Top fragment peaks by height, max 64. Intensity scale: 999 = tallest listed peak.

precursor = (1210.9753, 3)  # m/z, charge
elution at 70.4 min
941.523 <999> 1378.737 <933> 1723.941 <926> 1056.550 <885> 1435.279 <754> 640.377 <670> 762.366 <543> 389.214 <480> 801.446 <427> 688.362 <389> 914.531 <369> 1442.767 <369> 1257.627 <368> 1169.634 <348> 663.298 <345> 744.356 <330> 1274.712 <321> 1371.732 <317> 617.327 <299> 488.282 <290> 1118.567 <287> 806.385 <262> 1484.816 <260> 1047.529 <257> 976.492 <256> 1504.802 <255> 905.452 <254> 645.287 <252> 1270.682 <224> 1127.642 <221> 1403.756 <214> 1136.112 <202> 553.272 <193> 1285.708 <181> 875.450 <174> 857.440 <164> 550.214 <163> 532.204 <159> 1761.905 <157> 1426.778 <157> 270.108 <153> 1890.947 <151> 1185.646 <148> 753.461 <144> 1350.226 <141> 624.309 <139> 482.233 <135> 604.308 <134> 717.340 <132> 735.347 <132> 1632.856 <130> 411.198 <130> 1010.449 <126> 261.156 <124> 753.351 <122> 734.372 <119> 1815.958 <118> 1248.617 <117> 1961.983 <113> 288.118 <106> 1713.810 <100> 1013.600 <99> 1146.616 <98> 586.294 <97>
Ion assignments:
- 640.377: y6
- 753.461: y7 +L
- 941.523: y9 +GM
- 1056.550: y10 +N(+0.98)
- 1169.634: y11 +I
- 1270.682: y12 +T
- 1371.732: y13 +T
- 1442.767: y14 +A
- 1723.941: y17 +PAI
- 1136.112: y22(2+)
- 1185.646: y23(2+) +V
- 1285.708: y25(2+) +SL
- 1350.226: y26(2+) +E
- 1378.737: y27(2+) +G
- 1435.279: y28(2+) +I
- 1484.816: y29(2+) +V
- 288.118: b3 +GTE
- 550.214: b5 +FD
- 663.298: b6 +L
- 762.366: b7 +V
- 875.450: b8 +I
- 270.108: b3-18
- 532.204: b5-18
- 645.287: b6-18
- 744.356: b7-18
- 857.440: b8-18
- 1890.947: b18-17
- 734.372: a7
- 1815.958: parent(2+)
Putative peptide: GTEFDLVIGESLVNFTGKPAIATTIN(+0.98)GMLPGPTLR
Probability correct: 0.99
Other possibilities: none
Mods: deamidation on N26
Chemical formula: C163H264N40O51S
Calculated mass: 3629.9015 Da
Precursor error: +0.7 ppm
Explained intensity: 58%
Cleavages seen: 18 of 34
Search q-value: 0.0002
From protein: Copper resistance protein A, multi-copper oxidase (copA, Q0JZ57)
Protein positions: 64-98
Species: Cupriavidus necator
Neutral mass: 3629.904 Da

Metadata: The analysed material came from Cupriavidus necator H16. Sample conditions: strain: H16 (DSM 428); genome: GCA_000009285.2; material: whole cells; setting: chemostat steady state; medium: minimal medium, ammonium limitation (fructose carbon source); dilution rate: 0.20 per hour. The peptides result from digestion with trypsin. Recorded with HCD fragmentation (instrument: Q Exactive HF).